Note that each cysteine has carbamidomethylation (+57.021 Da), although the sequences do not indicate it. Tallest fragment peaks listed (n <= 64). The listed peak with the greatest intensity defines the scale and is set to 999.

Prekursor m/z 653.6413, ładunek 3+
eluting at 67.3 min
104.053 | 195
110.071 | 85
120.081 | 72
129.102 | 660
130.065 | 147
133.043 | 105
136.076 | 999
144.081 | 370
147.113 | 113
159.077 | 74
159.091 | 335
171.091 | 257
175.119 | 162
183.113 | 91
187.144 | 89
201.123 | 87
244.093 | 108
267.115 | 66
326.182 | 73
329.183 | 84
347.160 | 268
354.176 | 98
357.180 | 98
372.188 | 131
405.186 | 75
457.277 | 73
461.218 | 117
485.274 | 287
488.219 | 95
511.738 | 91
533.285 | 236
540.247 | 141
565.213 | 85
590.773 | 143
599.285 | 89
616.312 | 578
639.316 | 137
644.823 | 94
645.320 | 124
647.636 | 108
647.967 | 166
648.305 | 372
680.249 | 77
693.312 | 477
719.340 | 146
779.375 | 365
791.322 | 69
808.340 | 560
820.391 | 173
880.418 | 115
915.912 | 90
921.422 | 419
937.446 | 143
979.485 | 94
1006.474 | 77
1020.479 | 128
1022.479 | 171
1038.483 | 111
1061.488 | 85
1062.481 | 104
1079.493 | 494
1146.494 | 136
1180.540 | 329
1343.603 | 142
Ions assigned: [(104.053, "imm(M)"), (120.081, "b3-H2O²⁺"), (129.102, "y1-H2O"), (133.043, "imm(C(cam))"), (136.076, "imm(Y)"), (147.113, "y1"), (159.077, "internal TG"), (159.091, "imm(W)"), (244.093, "internal GAD"), (354.176, "b4-H2O"), (357.180, "internal GADI"), (372.188, "b4"), (457.277, "a5"), (485.274, "b5"), (511.738, "y7²⁺"), (540.247, "y8²⁺"), (590.773, "y9²⁺"), (599.285, "b6-NH3"), (616.312, "b6"), (647.636, "p-H2O³⁺"), (647.967, "p-NH3³⁺"), (648.305, "p-NH3³⁺ 13C"), (779.375, "b7"), (880.418, "b8"), (915.912, "y15²⁺"), (937.446, "b9"), (1022.479, "y7"), (1061.488, "y8-H2O"), (1079.493, "y8"), (1180.540, "y9"), (1343.603, "y10")]
Leading candidate: KGADIMYTGT(fo)LDCW(ox)RK (40%)

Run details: The specimen is from Mus musculus. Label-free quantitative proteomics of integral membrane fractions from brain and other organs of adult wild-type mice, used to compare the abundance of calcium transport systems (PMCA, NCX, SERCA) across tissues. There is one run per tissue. Conditions of this sample: genotype: wild type; material: heart; extract: integral membrane fraction (carbonate-extracted); time: adult. Proteins were digested with trypsin.